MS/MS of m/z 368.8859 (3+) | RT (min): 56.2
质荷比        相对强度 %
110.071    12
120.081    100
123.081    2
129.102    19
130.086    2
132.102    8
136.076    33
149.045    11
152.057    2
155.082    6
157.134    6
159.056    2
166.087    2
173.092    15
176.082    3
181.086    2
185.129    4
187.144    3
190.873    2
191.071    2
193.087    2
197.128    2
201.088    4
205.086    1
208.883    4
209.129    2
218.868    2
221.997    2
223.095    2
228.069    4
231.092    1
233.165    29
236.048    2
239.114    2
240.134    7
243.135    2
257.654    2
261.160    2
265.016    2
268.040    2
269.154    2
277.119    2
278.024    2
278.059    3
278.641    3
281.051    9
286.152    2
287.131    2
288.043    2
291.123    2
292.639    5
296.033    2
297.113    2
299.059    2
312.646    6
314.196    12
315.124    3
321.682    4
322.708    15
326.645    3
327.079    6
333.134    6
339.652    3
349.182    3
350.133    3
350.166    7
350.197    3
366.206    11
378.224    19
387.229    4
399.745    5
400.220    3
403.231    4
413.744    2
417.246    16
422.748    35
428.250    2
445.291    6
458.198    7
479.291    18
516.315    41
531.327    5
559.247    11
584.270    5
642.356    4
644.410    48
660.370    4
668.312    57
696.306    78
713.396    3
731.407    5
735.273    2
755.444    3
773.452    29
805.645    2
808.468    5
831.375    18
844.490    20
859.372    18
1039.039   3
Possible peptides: {"FIAEKVREI": 0.99}
Precursor mass error: +1.8 ppm | Intensity explained: 42% | Backbone bonds with an ion: 7 of 8 | Protein's organism: Homo sapiens | Neutral mass: 1103.636 Da
Peak annotations: immonium F at 120.081 | y1 at 132.102 | int IA-CO at 157.134 | int AE-CO at 173.092 | int IA at 185.129 | int AE at 201.088 | y3^2+ at 209.129 | a2 at 233.165 | y2-H2O at 243.135 | b2 at 261.160 | int RE at 286.152 | y5-NH3^2+ at 314.196 | y5^2+ at 322.708 | y6-H2O^2+ at 378.224 | y6^2+ at 387.229 | y3-NH3 at 400.220 | y3 at 417.246 | int AEKV at 428.250 | y8^2+ at 479.291 | y4 at 516.315 | y5 at 644.410 | y6-H2O at 755.444 | y6 at 773.452

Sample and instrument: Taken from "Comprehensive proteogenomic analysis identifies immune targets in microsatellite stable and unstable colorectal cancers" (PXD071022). Organism(s): Homo sapiens. Recorded for this sample: material: primary tumor tissue (colon); clinical group: colorectal adenocarcinoma; extract: HLA class I peptides (W6/32 immunoprecipitation). Data were acquired on peptides that had not been treated with a protease. For these measurements the instrument was Orbitrap Ascend.